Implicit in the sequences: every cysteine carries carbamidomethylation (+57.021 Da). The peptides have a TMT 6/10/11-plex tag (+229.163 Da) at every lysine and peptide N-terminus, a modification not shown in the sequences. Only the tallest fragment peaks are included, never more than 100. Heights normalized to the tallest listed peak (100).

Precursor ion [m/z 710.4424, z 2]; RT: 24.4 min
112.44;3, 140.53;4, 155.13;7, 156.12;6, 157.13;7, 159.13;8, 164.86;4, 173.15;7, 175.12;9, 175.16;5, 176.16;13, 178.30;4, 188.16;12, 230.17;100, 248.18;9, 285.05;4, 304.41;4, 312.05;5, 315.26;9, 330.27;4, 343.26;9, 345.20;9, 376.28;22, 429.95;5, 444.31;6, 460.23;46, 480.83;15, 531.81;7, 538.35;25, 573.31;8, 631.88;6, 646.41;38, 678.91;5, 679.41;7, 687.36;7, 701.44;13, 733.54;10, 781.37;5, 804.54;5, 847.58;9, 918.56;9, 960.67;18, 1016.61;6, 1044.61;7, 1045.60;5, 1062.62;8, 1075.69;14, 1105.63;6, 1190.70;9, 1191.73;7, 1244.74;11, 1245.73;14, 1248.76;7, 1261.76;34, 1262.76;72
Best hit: DDIGKGK, low / DDIGGKK, very low
Fragment matches (first sequence): 376.28 y1; 847.58 y4; 960.67 y5; 480.83 y5++; 1075.69 y6; 538.35 y6++; 345.20 b1; 460.23 b2; 573.31 b3; 1044.61 b6; 1016.61 a6; 701.44 precursor-H2O++; 230.17 cleaved tag

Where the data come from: Species listed for the study: Homo sapiens and Mus musculus. The sample: method: TMT isobaric labelling, high pH reversed-phase fractionation, nanoLC-MS/MS DDA; fraction: fraction 11. For digestion, trypsin was used. Spectra were acquired by HCD fragmentation.